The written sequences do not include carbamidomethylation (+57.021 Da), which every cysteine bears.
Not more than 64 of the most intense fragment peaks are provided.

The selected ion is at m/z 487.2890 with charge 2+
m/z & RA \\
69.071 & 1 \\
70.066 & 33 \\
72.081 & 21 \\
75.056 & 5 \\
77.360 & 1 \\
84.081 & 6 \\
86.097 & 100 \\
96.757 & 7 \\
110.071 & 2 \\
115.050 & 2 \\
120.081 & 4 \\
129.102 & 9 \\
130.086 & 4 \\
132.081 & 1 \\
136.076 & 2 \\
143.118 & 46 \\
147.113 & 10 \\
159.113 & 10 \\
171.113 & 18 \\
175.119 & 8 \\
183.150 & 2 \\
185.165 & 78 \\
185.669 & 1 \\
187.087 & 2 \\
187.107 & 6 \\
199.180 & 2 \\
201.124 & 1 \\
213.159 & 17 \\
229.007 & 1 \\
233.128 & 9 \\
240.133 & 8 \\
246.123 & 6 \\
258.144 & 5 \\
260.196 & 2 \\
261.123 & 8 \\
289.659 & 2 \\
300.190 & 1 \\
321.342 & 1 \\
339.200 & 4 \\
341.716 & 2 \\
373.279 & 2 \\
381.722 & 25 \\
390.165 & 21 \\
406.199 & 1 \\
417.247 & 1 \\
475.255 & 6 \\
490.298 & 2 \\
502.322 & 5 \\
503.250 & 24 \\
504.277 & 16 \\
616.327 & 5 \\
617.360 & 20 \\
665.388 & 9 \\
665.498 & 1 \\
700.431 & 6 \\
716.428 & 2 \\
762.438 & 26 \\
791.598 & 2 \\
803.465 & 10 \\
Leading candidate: GISVLSLER - 99%
Monoisotopic mass: 972.5604 Da
Precursor error: +3.1 ppm
Intensity explained: 59%
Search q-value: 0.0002
Precursor neutral mass: 972.563 Da
Ion assignments: 72.081 is imm(V); 86.097 is imm(L/I); 143.118 is a(2); 159.113 is int. SV-CO; 171.113 is b(2); 175.119 is y(1); 185.165 is int. VL-CO; 187.107 is int. SV; 201.124 is int. IS; 213.159 is int. VL; 240.133 is b(3)-H2O; 258.144 is b(3); 300.190 is int. ISV; 339.200 is b(4)-H2O; 417.247 is y(3); 504.277 is y(4); 617.360 is y(5); 716.428 is y(6); 803.465 is y(7)

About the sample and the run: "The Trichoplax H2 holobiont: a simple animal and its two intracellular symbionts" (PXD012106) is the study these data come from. The sample was sourced from Trichoplax sp. H2. Sample details: material: whole animals. Proteolytic enzyme: trypsin. Acquired on Q Exactive with HCD.